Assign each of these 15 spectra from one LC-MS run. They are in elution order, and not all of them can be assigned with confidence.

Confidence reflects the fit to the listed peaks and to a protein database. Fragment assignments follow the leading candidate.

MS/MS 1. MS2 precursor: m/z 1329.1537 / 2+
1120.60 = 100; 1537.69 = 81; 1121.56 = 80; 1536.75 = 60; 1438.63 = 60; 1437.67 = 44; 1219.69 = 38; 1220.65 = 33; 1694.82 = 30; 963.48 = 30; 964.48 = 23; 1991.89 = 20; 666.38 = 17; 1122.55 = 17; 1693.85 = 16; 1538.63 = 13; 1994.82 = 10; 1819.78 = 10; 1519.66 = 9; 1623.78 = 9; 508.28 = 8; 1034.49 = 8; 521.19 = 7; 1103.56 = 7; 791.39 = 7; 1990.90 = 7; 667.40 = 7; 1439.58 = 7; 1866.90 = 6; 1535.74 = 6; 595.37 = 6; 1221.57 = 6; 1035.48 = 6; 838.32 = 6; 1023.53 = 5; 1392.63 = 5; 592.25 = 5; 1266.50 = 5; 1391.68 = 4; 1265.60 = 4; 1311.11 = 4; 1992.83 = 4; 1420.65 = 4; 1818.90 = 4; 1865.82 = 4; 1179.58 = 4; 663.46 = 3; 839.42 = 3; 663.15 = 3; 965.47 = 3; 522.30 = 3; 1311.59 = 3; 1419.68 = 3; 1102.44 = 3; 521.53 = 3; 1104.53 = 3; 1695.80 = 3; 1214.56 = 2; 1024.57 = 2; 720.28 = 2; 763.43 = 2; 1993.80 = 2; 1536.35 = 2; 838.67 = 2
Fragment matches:
  508.28 y2
  595.37 y3
  666.38 y4
  1023.53 y8
  1120.60 y9
  1219.69 y10
  1391.68 y12
  1535.74 y14
  1693.85 y16
  1865.82 y18
  521.19 b2
  592.25 b3
  663.46 b4
  720.28 b5
  791.39 b6
  963.48 b8
  1034.49 b9
  1265.60 b12
  1437.67 b14
  1536.75 b15
  1818.90 b18
  1990.90 b20
  1419.68 b14-H2O
  1420.65 b14-NH3
  1519.66 b15-NH3
  667.40 y4 M+1
  964.48 b8 M+1
  1024.57 y8 M+1
  1035.48 b9 M+1
  1220.65 y10 M+1
Top candidate: [+304.2071]-TDAAGAGDASGSGDVPGQGDASGK[+304.2071] with an M+1 precursor
Match probability: 99%
Observed mass: 2656.293 Da (M+1 peak)

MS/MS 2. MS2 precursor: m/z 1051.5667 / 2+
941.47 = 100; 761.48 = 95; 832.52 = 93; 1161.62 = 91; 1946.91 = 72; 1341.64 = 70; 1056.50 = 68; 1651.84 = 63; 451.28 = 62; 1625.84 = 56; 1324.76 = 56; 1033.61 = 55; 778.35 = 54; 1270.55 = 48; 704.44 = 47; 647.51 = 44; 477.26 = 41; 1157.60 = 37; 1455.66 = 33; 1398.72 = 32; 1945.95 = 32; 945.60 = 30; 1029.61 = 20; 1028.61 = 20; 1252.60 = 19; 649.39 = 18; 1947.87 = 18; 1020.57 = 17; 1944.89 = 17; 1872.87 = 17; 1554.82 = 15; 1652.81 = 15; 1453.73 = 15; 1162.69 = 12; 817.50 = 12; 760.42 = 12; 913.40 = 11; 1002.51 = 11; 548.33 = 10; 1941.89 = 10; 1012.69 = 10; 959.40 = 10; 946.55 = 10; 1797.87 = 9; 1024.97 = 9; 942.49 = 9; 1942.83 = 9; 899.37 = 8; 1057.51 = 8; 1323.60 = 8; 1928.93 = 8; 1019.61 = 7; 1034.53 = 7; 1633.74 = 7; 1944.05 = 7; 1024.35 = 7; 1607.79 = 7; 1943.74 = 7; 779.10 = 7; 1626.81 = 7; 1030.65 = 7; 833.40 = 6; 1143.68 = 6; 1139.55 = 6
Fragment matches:
  451.28 y1
  647.51 y3
  704.44 y4
  761.48 y5
  832.52 y6
  945.60 y7
  1161.62 y9
  1324.76 y10
  1453.73 y11
  1554.82 y12
  1625.84 y13
  477.26 b2
  548.33 b3
  649.39 b4
  778.35 b5
  941.47 b6
  1056.50 b7
  1157.60 b8
  1270.55 b9
  1341.64 b10
  1398.72 b11
  1455.66 b12
  1651.84 b14
  1028.61 y8-H2O
  1029.61 y8-NH3
  1143.68 y9-H2O
  1607.79 y13-H2O
  760.42 b5-H2O
  1139.55 b8-H2O
  1252.60 b9-H2O
  1323.60 b10-H2O
  1633.74 b14-H2O
  913.40 a6
  833.40 y6 M+1
  942.49 b6 M+1
  946.55 y7 M+1
  1030.65 y8-NH3 M+1
  1057.51 b7 M+1
  1162.69 y9 M+1
  1626.81 y13 M+1
  1652.81 b14 M+1
Top candidate: [+304.2071]-GDATEYN[+0.9840]TIAGGPVK[+304.2071]
Match probability: 99%
Observed mass: 2101.119 Da

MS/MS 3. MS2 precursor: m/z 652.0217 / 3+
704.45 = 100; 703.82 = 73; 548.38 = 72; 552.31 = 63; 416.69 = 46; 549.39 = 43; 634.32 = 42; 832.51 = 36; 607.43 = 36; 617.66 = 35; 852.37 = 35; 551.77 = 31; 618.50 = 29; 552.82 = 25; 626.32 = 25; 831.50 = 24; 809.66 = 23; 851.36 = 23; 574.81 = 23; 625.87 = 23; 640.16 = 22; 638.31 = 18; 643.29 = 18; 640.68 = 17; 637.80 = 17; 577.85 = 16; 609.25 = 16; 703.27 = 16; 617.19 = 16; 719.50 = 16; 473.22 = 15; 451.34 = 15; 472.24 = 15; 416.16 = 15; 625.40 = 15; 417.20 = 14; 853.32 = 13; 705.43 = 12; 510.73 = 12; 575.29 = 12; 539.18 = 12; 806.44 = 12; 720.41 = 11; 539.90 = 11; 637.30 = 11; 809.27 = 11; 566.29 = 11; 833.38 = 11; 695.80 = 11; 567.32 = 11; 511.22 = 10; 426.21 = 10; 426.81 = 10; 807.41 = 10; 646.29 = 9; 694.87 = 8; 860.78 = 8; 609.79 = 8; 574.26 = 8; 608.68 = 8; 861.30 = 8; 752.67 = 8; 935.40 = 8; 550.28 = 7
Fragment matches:
  451.34 y1
  548.38 y2
  719.50 y4
  806.44 y5
  552.31 y9++
  625.40 y10++
  704.45 b3
  851.36 b4
  574.26 b8++
  617.66 b9++
  703.82 b11++
  705.43 b3 M+1
Top candidate: [+304.2071]-FDHFPAGASGNPK[+304.2071] with an M+1 precursor
Match probability: 98%
Observed mass: 1953.043 Da (M+1 peak)

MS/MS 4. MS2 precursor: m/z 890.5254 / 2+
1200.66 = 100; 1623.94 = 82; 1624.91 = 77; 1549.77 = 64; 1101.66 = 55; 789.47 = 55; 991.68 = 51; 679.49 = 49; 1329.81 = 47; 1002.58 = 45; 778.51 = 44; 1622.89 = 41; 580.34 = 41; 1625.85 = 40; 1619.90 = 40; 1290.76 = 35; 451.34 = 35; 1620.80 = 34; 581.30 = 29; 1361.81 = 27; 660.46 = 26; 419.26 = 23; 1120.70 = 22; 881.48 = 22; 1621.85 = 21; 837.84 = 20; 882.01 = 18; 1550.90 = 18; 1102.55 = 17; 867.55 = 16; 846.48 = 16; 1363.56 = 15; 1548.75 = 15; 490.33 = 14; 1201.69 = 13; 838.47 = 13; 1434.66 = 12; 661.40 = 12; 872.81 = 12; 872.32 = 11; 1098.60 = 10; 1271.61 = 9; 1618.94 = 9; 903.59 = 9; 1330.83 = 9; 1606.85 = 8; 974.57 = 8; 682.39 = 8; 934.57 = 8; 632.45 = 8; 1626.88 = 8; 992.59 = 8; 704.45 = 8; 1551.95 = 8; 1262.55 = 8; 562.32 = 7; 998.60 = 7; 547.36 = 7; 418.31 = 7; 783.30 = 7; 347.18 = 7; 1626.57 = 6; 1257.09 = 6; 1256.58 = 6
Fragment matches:
  451.34 y1
  580.34 y2
  679.49 y3
  778.51 y4
  934.57 y6
  991.68 y7
  1120.70 y8
  1290.76 y10
  1361.81 y11
  419.26 b1
  490.33 b2
  547.36 b3
  660.46 b4
  789.47 b5
  846.48 b6
  903.59 b7
  1002.58 b8
  1101.66 b9
  1200.66 b10
  1329.81 b11
  562.32 y2-H2O
  632.45 a4
  974.57 y7-NH3 or a8
  881.48 parent-H2O++
  992.59 y7 M+1
  1102.55 b9 M+1
  1201.69 b10 M+1
  1330.83 b11 M+1
Top candidate: [+304.2071]-NAGLEGGVVVEK[+304.2071]
Match probability: 99%
Observed mass: 1779.036 Da; Peptide ends: one end was not made by the enzyme

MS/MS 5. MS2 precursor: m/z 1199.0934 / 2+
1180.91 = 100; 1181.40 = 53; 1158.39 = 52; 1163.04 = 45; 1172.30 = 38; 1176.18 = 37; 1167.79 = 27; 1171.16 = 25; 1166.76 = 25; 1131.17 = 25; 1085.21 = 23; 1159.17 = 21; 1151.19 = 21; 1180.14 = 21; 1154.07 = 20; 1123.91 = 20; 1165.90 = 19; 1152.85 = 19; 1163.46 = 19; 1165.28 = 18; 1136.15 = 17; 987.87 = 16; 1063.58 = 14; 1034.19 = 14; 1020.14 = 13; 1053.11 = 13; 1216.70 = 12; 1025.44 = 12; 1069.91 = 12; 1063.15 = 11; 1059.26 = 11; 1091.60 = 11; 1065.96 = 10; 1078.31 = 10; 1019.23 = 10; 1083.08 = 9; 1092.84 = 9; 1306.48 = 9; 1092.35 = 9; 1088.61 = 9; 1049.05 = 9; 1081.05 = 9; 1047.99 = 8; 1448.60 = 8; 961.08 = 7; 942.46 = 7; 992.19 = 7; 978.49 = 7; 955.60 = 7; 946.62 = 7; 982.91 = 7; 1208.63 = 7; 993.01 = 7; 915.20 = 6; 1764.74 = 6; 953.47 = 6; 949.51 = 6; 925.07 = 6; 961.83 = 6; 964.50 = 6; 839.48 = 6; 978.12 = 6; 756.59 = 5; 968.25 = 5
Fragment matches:
  949.51 y9
  978.49 b6
  1091.60 b7
  1063.58 a7
Top candidate: [+304.2071]-VNDTDELVAADLTDADATSR with an M+1 precursor
Match probability: 55%
Next best: [+304.2071]-YLGSEQYATDRAFWTER, probability 10%
Another sequence also explains some of the peaks.
Observed mass: 2396.172 Da (M+1 peak)

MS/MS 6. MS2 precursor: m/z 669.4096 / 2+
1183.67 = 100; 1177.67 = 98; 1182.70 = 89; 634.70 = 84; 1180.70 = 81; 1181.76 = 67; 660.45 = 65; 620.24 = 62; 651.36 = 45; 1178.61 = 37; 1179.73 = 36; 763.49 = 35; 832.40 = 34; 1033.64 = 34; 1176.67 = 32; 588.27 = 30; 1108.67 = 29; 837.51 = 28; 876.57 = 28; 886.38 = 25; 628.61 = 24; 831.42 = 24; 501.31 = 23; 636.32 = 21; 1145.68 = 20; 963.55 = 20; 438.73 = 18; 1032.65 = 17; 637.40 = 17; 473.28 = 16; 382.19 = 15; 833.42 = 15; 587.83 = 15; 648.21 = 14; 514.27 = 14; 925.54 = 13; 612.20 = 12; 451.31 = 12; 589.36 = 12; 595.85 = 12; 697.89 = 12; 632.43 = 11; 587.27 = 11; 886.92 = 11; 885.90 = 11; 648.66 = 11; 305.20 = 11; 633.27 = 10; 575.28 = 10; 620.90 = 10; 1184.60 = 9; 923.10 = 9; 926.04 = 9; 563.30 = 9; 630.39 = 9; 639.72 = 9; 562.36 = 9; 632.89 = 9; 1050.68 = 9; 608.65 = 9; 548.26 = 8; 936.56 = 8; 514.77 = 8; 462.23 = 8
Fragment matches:
  462.23 y4
  575.28 y5
  837.51 y7
  936.56 y8
  501.31 b2
  763.49 b4
  876.57 b5
  963.55 b6
  1050.68 b7
  1032.65 b7-H2O
  1145.68 b8-H2O
  473.28 a2
  636.32 a3
  660.45 parent-H2O++
Top candidate: [+304.2071]-PVYVLSSIR
Match probability: 90%
Observed mass: 1336.805 Da

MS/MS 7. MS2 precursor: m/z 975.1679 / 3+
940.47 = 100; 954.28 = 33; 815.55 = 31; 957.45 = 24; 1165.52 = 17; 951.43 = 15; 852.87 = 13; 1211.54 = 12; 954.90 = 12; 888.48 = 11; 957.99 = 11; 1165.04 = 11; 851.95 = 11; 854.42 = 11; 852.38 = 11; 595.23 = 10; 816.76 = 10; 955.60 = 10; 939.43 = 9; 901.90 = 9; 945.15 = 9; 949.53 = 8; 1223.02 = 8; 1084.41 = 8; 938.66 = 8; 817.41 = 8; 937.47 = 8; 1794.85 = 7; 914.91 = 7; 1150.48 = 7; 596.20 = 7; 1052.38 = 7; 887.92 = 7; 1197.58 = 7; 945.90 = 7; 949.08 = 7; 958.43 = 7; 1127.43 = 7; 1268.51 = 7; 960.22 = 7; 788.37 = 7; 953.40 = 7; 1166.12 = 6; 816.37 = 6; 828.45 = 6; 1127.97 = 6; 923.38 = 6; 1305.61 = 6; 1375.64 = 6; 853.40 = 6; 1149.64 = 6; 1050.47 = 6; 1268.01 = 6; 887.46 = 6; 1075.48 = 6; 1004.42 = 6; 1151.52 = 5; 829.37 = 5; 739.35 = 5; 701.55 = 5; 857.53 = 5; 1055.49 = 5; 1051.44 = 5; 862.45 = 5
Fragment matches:
  595.23 y5
  951.43 y8
  1050.47 y9
  1149.64 y10
  701.55 b4
  815.55 b5
  1084.41 b8
  1375.64 b11
  851.95 b14++
  887.46 b15++
  1165.04 b20++
  816.37 b5 M+1
Top candidate: [+304.2071]-LVLANPGDGYAQQAAVVDQLGEM[+15.9949]SR with an M+1 precursor
Match probability: 55%
Next best: [+304.2071]-LVLANPGDGYAQQ[+0.9840]AAVVDQLGEM[+15.9949]SR, probability 10%; [+304.2071]-LVLANPGDGYAQ[+0.9840]QAAVVDQLGEM[+15.9949]SR, probability 10%
Observed mass: 2922.482 Da (M+1 peak)

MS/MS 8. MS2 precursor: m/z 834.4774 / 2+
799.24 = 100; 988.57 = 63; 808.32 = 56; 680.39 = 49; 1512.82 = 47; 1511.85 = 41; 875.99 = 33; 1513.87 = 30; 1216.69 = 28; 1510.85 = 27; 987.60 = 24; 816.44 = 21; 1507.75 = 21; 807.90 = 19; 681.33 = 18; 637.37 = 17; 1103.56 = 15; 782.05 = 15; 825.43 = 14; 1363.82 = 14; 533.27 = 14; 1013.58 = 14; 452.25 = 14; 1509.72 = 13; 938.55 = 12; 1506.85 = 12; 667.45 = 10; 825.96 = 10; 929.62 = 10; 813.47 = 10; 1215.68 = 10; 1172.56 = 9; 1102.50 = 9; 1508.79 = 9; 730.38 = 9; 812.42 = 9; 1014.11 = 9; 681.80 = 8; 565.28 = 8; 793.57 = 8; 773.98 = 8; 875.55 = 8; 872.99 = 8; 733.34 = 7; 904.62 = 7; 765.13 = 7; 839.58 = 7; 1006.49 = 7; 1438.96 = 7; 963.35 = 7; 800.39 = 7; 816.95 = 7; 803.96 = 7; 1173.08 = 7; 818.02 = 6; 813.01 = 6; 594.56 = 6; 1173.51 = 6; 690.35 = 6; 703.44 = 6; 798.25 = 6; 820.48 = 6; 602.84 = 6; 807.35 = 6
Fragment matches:
  730.38 y6
  987.60 y9
  1102.50 y10
  1215.68 y11
  452.25 b1
  565.28 b2
  680.39 b3
  812.42 y7-NH3
  820.48 b5-H2O
  1006.49 b7-H2O
  681.33 b3 M+1
Top candidate: [+304.2071]-FLDTGVSLQNIR with an M+1 precursor
Match probability: 60%
Observed mass: 1666.940 Da (M+1 peak)

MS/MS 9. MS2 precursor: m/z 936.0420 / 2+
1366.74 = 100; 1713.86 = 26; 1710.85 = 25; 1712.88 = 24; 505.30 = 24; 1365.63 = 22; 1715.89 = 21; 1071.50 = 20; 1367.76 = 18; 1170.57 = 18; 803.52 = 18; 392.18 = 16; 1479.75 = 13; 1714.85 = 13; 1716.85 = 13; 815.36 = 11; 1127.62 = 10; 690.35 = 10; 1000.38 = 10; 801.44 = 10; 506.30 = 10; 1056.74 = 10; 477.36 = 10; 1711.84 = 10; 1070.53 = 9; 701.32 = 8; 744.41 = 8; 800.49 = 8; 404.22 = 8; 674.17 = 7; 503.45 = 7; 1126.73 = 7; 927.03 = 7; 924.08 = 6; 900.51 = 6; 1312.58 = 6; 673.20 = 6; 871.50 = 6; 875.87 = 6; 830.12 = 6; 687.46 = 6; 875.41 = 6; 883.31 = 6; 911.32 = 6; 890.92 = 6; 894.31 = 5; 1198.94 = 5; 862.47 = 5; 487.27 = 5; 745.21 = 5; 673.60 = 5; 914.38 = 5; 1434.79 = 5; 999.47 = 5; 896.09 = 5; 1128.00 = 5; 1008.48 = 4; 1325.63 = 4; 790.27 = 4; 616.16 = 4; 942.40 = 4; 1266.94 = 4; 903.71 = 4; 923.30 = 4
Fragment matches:
  616.16 y6
  673.20 y7
  744.41 y8
  815.36 y9
  999.47 y11
  1070.53 y12
  1365.63 y15
  392.18 b1
  505.30 b2
  701.32 b4
  800.49 b5
  871.50 b6
  942.40 b7
  1126.73 b9
  1479.75 b14
  911.32 y10-NH3
  487.27 b2-H2O
  477.36 a2
  506.30 b2 M+1
Top candidate: [+304.2071]-SLPVVAALAAGGPASER with an M+1 precursor
Match probability: 99%
Observed mass: 1870.069 Da (M+1 peak)

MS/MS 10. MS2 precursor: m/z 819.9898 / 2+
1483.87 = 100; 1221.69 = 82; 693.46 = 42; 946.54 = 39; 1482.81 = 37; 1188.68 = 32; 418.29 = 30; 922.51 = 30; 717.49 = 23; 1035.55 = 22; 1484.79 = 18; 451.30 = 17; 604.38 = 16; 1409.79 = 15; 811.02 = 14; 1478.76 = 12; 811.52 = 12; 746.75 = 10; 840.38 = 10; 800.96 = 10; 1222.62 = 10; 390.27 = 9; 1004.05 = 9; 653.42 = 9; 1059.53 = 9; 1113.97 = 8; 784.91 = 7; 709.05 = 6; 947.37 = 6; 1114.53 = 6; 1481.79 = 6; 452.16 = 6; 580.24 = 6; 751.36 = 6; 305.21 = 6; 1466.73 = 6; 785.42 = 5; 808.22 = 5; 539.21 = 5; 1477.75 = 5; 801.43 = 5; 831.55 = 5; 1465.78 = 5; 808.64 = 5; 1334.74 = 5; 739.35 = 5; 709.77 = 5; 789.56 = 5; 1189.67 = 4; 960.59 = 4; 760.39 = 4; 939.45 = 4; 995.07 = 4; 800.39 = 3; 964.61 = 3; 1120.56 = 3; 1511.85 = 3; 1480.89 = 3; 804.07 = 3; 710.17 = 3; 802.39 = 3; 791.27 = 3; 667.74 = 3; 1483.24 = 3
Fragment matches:
  451.30 y1
  580.24 y2
  693.46 y3
  922.51 y5
  1035.55 y6
  1221.69 y7
  418.29 b1
  604.38 b2
  717.49 b3
  831.55 b4
  946.54 b5
  1059.53 b6
  1188.68 b7
  390.27 a1
  811.02 parent-H2O++
  452.16 y1 M+1
  947.37 b5 M+1
  1189.67 b7 M+1
  1222.62 y7 M+1
Top candidate: [+304.2071]-IWINDLEK[+304.2071]
Match probability: 99%
Observed mass: 1637.965 Da; Peptide ends: one end was not made by the enzyme

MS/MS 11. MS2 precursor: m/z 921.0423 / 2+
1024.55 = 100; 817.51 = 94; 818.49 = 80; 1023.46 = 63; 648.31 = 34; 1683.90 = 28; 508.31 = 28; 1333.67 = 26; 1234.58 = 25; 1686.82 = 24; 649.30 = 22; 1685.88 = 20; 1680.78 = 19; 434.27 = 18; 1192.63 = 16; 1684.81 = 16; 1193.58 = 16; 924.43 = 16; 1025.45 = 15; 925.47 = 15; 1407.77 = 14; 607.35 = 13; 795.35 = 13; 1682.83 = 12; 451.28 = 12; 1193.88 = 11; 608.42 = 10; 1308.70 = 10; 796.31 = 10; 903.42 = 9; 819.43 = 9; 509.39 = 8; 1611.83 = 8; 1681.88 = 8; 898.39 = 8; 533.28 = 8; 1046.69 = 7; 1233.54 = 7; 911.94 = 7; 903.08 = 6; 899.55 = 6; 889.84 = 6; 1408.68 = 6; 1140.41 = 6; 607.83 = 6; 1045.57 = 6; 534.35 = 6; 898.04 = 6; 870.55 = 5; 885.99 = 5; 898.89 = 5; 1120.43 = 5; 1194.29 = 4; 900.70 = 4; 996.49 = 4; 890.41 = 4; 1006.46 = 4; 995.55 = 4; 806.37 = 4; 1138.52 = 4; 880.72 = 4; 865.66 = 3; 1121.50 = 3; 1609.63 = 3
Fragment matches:
  451.28 y1
  508.31 y2
  607.35 y3
  817.51 y5
  1045.57 y7
  1192.63 y8
  533.28 b2
  648.31 b3
  795.35 b4
  924.43 b5
  1023.46 b6
  1120.43 b7
  1233.54 b8
  1006.46 b6-NH3
  995.55 a6
  434.27 b1 or y1-NH3
  509.39 y2 M+1
  1121.50 b7 M+1
Top candidate: [+304.2071]-EVDFEVPIVGK[+304.2071] with an M+1 precursor
Match probability: 99%
Observed mass: 1840.070 Da (M+1 peak)

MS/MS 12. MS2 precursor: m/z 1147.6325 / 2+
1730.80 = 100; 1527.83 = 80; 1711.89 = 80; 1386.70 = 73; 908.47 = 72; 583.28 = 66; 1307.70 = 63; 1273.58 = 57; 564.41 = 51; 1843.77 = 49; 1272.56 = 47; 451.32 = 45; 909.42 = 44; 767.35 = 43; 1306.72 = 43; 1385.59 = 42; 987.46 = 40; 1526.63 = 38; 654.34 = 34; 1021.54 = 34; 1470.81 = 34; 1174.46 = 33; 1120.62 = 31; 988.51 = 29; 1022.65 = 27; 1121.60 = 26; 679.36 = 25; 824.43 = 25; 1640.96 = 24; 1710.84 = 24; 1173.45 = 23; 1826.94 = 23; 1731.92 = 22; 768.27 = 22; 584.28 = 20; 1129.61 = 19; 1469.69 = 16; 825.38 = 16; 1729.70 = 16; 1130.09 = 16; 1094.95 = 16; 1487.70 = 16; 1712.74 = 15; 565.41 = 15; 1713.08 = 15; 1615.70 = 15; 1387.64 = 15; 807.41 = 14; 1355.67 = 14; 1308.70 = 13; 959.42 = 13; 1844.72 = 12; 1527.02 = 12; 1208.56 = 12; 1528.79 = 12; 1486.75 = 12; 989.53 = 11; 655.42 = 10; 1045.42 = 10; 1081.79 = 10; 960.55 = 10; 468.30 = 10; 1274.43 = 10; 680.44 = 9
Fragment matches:
  451.32 y1
  564.41 y2
  679.36 y3
  807.41 y4
  908.47 y5
  1021.54 y6
  1120.62 y7
  1306.72 y9
  1469.69 y10
  1526.63 y11
  1710.84 y13
  468.30 b1
  583.28 b2
  654.34 b3
  767.35 b4
  824.43 b5
  987.46 b6
  1173.45 b8
  1272.56 b9
  1385.59 b10
  1486.75 b11
  1729.70 b13
  959.42 a6
  565.41 y2 M+1
  584.28 b2 M+1
  655.42 b3 M+1
  680.44 y3 M+1
  768.27 b4 M+1
  825.38 b5 M+1
  909.42 y5 M+1
  988.51 b6 M+1
  1022.65 y6 M+1
  1121.60 y7 M+1
Top candidate: [+304.2071]-YDALGYGEVITQDLK[+304.2071] with an M+1 precursor
Match probability: 60%
Next best: [+304.2071]-YDALGYGEVITQ[+0.9840]DLK[+304.2071], probability 40%
The extra dalton could be deamidation or an isotope peak.
Observed mass: 2293.250 Da (M+1 peak)

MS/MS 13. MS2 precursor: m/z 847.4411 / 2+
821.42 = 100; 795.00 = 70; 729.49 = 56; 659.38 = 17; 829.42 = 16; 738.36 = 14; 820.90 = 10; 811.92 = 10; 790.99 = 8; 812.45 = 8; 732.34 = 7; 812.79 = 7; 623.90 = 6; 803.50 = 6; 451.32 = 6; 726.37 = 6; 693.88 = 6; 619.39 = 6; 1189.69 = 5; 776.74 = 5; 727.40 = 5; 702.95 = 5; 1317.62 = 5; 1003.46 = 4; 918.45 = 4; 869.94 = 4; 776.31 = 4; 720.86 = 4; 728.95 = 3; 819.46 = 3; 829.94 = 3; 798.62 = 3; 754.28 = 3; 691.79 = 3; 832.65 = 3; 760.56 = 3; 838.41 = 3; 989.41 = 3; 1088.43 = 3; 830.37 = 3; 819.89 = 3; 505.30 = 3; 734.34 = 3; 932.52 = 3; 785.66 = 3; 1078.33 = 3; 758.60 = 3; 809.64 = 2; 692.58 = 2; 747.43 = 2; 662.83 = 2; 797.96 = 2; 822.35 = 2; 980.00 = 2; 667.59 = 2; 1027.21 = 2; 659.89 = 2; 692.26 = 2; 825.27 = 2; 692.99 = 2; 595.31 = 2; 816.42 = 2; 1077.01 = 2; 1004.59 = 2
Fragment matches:
  505.30 y6
  819.46 b4
  932.52 b5
  1189.69 b8
  1317.62 b10
Top candidate: [+304.2071]-AWEQIADAGASALS
Match probability: 85%
Observed mass: 1692.868 Da; Peptide ends: one end was not made by the enzyme

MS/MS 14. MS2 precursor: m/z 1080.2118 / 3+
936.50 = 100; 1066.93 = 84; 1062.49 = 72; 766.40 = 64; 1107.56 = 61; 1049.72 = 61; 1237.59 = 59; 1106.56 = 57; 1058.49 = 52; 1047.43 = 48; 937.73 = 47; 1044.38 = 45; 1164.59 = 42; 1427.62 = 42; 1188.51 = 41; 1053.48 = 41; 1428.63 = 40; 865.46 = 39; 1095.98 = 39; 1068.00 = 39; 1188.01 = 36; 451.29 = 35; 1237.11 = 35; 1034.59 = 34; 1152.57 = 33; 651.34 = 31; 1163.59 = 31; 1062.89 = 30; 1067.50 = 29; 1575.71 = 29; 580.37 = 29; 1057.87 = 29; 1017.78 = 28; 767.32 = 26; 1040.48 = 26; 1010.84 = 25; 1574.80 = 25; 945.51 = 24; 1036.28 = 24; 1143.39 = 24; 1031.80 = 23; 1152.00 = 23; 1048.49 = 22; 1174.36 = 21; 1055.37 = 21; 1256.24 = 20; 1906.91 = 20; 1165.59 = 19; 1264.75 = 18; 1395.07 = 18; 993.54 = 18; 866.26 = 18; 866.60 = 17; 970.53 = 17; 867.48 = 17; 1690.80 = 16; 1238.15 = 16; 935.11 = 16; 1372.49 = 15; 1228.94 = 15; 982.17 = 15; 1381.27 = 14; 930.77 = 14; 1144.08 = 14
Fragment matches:
  451.29 y1
  580.37 y2
  651.34 y3
  766.40 y4
  865.46 y5
  936.50 y6
  1049.72 y7
  1106.56 y8
  1174.36 y19++
  1163.59 b8
  1427.62 b10
  1574.80 b11
  1010.84 b15++
  1066.93 b16++
  1095.98 b17++
  1152.00 b18++
  1188.01 b19++
  1237.59 b20++
  1395.07 b23++
  1057.87 b16-H2O++
  767.32 y4 M+1
  866.26 y5 M+1
  1428.63 b10 M+1
  1575.71 b11 M+1
Top candidate: [+304.2071]-IN[+0.9840]DDEGTITYFDSENIGIAVDAEK[+304.2071]
Match probability: 85%
Observed mass: 3237.614 Da

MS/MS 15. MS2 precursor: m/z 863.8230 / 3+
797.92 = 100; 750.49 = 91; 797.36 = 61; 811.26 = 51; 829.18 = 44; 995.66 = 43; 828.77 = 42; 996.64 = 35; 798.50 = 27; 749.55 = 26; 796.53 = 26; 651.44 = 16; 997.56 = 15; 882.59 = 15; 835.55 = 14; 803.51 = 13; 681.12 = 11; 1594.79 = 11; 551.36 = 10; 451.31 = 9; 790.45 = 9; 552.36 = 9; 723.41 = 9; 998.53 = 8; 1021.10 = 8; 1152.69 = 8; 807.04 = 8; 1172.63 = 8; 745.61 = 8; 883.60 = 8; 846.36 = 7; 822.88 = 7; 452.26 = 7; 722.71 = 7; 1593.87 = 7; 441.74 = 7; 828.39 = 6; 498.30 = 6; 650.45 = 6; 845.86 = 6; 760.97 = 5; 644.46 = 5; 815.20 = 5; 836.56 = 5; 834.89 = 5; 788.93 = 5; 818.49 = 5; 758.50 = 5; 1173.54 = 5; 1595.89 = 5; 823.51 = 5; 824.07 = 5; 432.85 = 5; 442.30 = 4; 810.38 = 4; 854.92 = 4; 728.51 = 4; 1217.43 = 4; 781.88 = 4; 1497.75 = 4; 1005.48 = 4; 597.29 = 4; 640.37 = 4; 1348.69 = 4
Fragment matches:
  1593.87 y14
  797.36 y14++
  644.46 b3
  745.61 b4
  882.59 b5
  995.66 b6
  498.30 b6++
  796.53 b11++
  883.60 b5 M+1
  996.64 b6 M+1
Top candidate: [+304.2071]-LLLTHIPPWTDPQINLADAR with an M+1 precursor
Match probability: 45%
Observed mass: 2588.447 Da (M+1 peak)

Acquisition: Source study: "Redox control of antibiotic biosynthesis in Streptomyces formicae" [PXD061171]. Sample origin: Streptomyces formicae. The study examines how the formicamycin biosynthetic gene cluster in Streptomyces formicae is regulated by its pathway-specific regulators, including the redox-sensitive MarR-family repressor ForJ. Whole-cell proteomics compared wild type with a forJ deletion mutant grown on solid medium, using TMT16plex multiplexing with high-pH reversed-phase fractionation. Sample conditions: material: whole-cell biomass; medium: SFM agar; time: 5 days growth. enzyme=trypsin. Instrument and fragmentation method: Orbitrap Eclipse, CID. The fragment scans are low resolution (about ±0.5 m/z).